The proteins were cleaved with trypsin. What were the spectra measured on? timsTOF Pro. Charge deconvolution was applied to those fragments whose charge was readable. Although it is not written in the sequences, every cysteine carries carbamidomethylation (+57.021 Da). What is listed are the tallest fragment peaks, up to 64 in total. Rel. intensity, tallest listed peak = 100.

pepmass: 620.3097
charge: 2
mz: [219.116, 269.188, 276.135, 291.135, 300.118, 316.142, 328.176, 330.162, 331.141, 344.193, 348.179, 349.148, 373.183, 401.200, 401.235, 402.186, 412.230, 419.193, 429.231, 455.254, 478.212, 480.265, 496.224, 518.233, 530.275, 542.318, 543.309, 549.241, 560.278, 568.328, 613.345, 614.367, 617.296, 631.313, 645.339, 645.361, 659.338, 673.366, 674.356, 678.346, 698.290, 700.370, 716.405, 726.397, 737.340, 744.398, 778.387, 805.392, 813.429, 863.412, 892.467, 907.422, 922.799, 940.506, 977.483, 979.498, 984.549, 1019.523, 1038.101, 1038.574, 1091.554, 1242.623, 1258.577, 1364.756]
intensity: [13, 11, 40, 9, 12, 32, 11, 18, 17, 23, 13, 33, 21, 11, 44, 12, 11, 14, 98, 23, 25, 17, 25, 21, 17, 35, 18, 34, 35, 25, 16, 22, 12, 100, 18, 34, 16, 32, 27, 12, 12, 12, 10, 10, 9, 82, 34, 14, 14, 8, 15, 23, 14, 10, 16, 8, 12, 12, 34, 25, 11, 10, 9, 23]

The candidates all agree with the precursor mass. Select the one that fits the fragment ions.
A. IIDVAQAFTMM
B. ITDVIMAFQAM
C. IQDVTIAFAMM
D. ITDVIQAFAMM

B
Match counts for b and y ions: 0 for A, 9 for B, 0 for C and 4 for D.

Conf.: 99%
Ions assigned: 429.231 [b4] | 744.398 [b7] | 542.318 [b5] | 645.361 [a6] | 349.148 [y3] | 673.366 [b6] | 496.224 [y4] | 478.212 [y4-H2O] | 330.162 [b3] | 331.141 [y3-H2O] | 1019.523 [b9] | 698.290 [y6] | 716.405 [a7] | 726.397 [b7-H2O]